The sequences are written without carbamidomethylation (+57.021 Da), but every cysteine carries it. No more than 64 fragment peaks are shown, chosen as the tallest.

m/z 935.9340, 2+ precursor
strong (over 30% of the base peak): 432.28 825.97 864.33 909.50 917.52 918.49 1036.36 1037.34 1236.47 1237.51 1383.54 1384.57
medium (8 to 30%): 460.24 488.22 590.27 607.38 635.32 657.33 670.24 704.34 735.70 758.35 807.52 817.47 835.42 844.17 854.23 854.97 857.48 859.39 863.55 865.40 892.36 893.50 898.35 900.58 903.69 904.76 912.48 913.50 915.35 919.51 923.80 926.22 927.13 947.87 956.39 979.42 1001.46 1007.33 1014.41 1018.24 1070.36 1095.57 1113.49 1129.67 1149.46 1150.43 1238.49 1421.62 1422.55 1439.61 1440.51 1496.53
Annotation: {"432.28": "y4", "590.27": "y6", "864.33": "y8", "979.42": "y9", "1036.36": "y10", "1149.46": "y11", "1236.47": "y12", "1383.54": "y13", "1496.53": "y14", "488.22": "b4", "635.32": "b5", "835.42": "b7", "892.36": "b8", "1007.33": "b9", "1439.61": "b13", "817.47": "b7-18", "1421.62": "b13-18", "1422.55": "b13-17", "460.24": "a4", "607.38": "a5", "704.34": "y7 or b6-18", "927.13": "p-18^2", "865.40": "y8+i", "1037.34": "y10+i", "1237.51": "y12+i", "1384.57": "y13+i", "1440.51": "b13+i"}
Peptide matches:
  YPNIFSIGDCNSAPTSK	99%
Elemental formula: C81H123N21O28S
Monoisotopic mass: 1869.8567 Da
Error: -1.7 ppm
Explained intensity: 53%
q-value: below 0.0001
Neutral mass: 1869.853 Da

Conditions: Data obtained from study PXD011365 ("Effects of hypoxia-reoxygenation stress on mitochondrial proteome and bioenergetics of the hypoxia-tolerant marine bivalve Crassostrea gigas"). Origin (species): Magallana gigas. Experimental condition: material: gill mitochondria; extract: phosphoprotein-enriched mitochondrial proteins. Proteolysis: trypsin. The fragment scans are low resolution (about ±0.5 m/z).